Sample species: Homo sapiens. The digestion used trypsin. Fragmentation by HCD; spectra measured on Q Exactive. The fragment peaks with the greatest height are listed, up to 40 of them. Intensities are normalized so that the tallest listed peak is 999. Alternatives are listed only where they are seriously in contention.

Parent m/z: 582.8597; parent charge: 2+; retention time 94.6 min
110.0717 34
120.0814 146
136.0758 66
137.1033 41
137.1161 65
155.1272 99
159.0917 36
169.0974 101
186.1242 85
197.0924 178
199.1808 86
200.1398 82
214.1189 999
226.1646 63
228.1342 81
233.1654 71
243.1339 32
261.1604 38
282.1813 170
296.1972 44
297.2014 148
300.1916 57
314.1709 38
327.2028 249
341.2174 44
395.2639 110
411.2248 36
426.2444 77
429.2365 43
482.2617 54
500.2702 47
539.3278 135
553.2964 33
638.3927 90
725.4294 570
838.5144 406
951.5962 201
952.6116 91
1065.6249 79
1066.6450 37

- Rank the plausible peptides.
  VNLLSVLEAAK(+8)
How sure: 0.99
Alternatives: -

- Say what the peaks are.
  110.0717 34 none
120.0814 146 none
136.0758 66 none
137.1033 41 none
137.1161 65 y1-18
155.1272 99 y1
159.0917 36 none
169.0974 101 none
186.1242 85 a2
197.0924 178 b2-17
199.1808 86 none
200.1398 82 internal NL-28
214.1189 999 b2
226.1646 63 y2
228.1342 81 internal NL
233.1654 71 none
243.1339 32 internal LE
261.1604 38 y5-18^2
282.1813 170 internal LSV-18
296.1972 44 none
297.2014 148 y3
300.1916 57 internal LSV
314.1709 38 internal LEA
327.2028 249 b3
341.2174 44 internal NLL
395.2639 110 none
411.2248 36 none
426.2444 77 y4
429.2365 43 internal SVLE
482.2617 54 none
500.2702 47 none
539.3278 135 y5
553.2964 33 none
638.3927 90 y6
725.4294 570 y7
838.5144 406 y8
951.5962 201 y9
952.6116 91 none
1065.6249 79 none
1066.6450 37 none

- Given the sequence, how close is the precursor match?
  The m/z calculates to 582.8575, so the error is +3.7 ppm.

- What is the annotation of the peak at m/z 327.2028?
  Peak at m/z 327.2028, assigned b3: the first 3 residues (VNL), charge 1+.